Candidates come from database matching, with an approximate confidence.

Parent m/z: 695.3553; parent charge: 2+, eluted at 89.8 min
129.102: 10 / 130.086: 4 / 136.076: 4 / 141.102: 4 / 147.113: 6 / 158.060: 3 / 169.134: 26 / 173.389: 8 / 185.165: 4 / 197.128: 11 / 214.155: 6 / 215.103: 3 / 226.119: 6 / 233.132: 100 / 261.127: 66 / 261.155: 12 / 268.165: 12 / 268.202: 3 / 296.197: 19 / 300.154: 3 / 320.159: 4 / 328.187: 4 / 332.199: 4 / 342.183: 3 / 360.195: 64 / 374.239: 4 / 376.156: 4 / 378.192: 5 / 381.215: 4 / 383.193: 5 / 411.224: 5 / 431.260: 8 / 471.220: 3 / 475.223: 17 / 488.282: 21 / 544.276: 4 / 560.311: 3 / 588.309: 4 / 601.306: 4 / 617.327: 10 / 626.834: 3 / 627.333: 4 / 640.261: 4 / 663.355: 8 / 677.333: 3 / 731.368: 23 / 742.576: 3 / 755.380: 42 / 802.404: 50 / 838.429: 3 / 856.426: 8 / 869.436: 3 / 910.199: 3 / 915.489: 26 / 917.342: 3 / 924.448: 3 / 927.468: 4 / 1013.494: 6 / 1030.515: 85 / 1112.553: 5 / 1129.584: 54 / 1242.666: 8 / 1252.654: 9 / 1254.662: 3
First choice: M(ox)LVDLANEGGLNK, confident, 99%
Chemical formula: C58H100N16O21S; Calculated monoisotopic mass: 1388.6970 Da; Precursor mass error: -0.7 ppm; Matched intensity: 81%; Bond coverage: 12 of 12; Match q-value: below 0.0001; Residues the ladder does not order: none
Peak annotations:
- a2, 233.132
- y10, 1030.515
- b2, 261.127
- b3, 360.195
- y11, 1129.584
- y8, 802.404
- b7-H2O, 755.380
- y9, 915.489
- y7, 731.368
- y5, 488.282
- b3-CH4SO, 296.197
- b4, 475.223
- y2, 261.155
- b2-CH4SO, 197.128
- y1-H2O, 129.102
- y6, 617.327
- y12, 1242.666
- y4, 431.260
- precursor-CH4SO(2+), 663.355
- y1, 147.113
- y10-NH3, 1013.494
- b4-CH4SO, 411.224
- y11-NH3, 1112.553
- int(LVD), 328.187
- y1-NH3, 130.086
- b5, 588.309
- y3, 374.239
- a3, 332.199
- int(DLA), 300.154
- b8-CH4SO, 838.429
- a5, 560.311
- int(VD), 215.103
- b3-H2O, 342.183

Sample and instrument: Sample conditions: organism: human gut microbiota; material: fecal microbes (stool). Protease used: trypsin. Instrument = Orbitrap Fusion; fragmentation = HCD.